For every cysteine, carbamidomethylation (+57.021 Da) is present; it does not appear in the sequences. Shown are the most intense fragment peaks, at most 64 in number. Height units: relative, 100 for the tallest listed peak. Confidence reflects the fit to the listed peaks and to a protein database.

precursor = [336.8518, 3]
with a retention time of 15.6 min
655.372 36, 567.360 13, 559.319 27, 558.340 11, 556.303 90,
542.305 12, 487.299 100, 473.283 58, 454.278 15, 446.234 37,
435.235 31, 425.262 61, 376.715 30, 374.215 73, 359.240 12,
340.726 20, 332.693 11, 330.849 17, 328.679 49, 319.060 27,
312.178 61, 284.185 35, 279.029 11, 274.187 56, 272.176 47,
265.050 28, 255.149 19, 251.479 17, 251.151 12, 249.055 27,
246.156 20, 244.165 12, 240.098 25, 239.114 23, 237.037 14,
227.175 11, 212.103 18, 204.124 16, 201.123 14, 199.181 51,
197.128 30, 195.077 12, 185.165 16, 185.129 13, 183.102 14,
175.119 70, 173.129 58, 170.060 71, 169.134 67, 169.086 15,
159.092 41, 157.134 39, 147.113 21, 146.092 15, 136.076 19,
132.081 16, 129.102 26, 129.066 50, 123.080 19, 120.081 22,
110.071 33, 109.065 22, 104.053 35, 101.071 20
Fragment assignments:
| m/z | ion |
|---|---|
| 175.119 | y1 +R |
| 312.178 | y2 +H |
| 425.262 | y3 +I |
| 556.303 | y4 +M |
| 655.372 | y5 +V |
| 376.715 | y6++ +P |
| 251.479 | y6+++ |
| 239.114 | b2-H2O |
| 240.098 | b2-NH3 |
| 435.235 | b4-H2O |
| 101.071 | a1 |
| 330.849 | prec-H2O+++ |
| 104.053 | Imm-M |
| 110.071 | Imm-H |
Best match: QQPVMIHR (secure)
Modifications: none
Chemical formula: C43H73N15O11S
Protein match: Threonine--tRNA ligase (thrS, A0ABY3GW67)
Location: 527-534
Protein's organism: Streptomyces albidoflavus
Precursor neutral mass: 1007.534 Da
Order taken from the database: none

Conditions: Protease: trypsin. Instrument: Orbitrap Exploris 480; fragmentation: HCD.